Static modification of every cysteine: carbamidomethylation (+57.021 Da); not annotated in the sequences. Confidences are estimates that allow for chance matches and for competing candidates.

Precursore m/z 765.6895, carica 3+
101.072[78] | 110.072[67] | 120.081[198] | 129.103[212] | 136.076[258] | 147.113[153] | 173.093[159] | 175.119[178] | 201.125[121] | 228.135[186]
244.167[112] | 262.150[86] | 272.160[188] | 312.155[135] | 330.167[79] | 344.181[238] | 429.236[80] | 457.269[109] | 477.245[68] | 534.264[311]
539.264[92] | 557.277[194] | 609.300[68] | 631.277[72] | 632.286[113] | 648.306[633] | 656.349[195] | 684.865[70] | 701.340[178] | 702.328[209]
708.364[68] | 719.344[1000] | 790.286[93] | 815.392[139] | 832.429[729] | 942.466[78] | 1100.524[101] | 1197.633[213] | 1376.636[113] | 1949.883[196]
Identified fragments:
imm Q 101.07
b2 173.09
y1 175.12
internal TV 201.13
a3 244.17
y2 262.15
b3 272.16
y4 477.25
y5 534.26
b6-H2O 557.28
y6-NH3 631.28
y6 648.31
b7-H2O 656.35
y7-H2O 701.34
y7 719.34
y8 832.43
Putative IDs:
1) TAVMATVGSGGSDDDVLANGSQSR, probability 0.90
PTMs: none
Molecular formula: C90H151N29O39S
Monoisotopic mass: 2294.0445 Da
Bond coverage: 9 of 23
Observed mass: 2294.047 Da

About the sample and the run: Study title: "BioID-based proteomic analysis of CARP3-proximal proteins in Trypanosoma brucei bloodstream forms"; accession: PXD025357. Source species: Trypanosoma brucei. Sample conditions: material: cells; time: bloodstream form. The enzyme used for digestion was trypsin. What were the spectra measured on? Q Exactive. Multiply charged fragments may be listed at their singly charged m/z, since the data were charge-deconvoluted.